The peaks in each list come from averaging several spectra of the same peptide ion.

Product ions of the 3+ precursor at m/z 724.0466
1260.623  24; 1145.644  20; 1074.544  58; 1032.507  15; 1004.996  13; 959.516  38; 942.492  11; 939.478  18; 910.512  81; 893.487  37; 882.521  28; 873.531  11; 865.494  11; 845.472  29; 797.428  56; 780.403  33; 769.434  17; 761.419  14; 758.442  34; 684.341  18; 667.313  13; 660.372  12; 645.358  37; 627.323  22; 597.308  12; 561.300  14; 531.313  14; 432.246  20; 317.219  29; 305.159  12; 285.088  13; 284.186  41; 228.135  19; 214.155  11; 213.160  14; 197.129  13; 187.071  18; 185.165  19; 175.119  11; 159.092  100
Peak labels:
m/z 159.092: imm. W
m/z 214.155: a2
m/z 228.135: internal LN
m/z 305.159: b5-H2O^2
m/z 317.219: y3
m/z 432.246: y4
m/z 531.313: y5
m/z 597.308: b10-H2O^2
m/z 627.323: b5
m/z 645.358: y6
m/z 667.313: b6-NH3
m/z 684.341: b6
m/z 758.442: y7
m/z 769.434: a7
m/z 780.403: b7-NH3
m/z 797.428: b7
m/z 845.472: y8
m/z 882.521: a8
m/z 893.487: b8-NH3
m/z 910.512: b8
m/z 942.492: y9-NH3
m/z 959.516: y9
m/z 1074.544: y10
m/z 1260.623: y11
Rank 1: QLNRN(deam)GLLWDNSLNVDGIK
Match confidence: 85%
Other candidates: QLN(deam)RNGLLWDNSLNVDGIK, probability 10%
Modified residues: deamidation on N5 | Calculated mass: 2169.1178 Da | Explained intensity: 75% | Order not fixed by the main ion series: Q1-N5, G17-K19

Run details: The material is from Escherichia coli. MS2 fragmentation method: HCD.